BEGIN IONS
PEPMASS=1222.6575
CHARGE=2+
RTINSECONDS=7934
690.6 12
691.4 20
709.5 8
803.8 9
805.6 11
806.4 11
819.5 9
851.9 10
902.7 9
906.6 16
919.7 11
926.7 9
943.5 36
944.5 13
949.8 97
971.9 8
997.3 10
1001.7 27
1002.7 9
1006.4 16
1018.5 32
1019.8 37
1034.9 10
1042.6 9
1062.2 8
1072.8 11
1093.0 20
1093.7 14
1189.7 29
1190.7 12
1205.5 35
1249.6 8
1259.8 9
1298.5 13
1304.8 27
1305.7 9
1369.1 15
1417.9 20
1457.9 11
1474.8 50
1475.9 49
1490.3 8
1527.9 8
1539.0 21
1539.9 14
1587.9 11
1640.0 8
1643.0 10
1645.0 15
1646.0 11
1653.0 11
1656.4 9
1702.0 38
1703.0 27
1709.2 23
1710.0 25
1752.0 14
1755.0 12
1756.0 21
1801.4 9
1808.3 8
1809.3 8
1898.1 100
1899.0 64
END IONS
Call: no peptide assigned
Precursor neutral mass: 2443.300 Da

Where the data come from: The analysed material came from Staphylococcus aureus subsp. aureus str. Newman. The proteins underwent trypsin digestion. Fragmentation = CID. MS2 resolution: low (0.5 m/z tolerance).